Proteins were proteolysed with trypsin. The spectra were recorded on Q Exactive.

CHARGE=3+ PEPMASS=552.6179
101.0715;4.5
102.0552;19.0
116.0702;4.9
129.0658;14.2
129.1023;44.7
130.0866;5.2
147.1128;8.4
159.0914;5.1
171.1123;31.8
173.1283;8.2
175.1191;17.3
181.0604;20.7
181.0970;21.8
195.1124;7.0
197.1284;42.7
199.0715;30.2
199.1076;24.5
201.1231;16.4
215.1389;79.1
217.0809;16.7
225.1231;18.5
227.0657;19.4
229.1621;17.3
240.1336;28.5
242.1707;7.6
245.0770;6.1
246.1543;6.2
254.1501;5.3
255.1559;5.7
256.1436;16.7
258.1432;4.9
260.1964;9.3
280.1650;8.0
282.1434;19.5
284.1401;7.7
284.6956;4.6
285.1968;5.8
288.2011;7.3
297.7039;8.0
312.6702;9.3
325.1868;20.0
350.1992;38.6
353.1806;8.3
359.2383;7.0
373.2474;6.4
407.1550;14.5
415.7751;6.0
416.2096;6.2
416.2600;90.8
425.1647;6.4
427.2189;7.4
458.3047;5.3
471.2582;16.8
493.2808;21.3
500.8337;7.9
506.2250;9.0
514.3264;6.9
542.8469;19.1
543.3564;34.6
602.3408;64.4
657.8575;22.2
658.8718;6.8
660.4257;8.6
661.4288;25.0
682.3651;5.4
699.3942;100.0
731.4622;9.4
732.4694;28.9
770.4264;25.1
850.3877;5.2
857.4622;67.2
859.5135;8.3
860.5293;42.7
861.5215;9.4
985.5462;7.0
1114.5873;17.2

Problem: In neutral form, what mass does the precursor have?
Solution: First m/z − 1.00728, then × 3: 1654.832 Da.

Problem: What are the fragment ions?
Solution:
ion	m/z
a1	102.0552
immonium W	159.0914
y1	175.1191
a2	217.0809
b2-H2O	227.0657
b2	245.0770
y2	246.1543
y6^2	350.1992
y3	359.2383
int(EKSA)	416.2096
y4	416.2600
b4-H2O	425.1647
int(PTVE)	427.2189
y13^3	471.2582
y9^2	493.2808
y5	602.3408
y12^2	657.8575
y6-NH3	682.3651
y6	699.3942
y7	770.4264
y8	857.4622
y9	985.5462
y10	1114.5873

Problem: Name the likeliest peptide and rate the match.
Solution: EDPTVEKSAPWGLAR (0.99)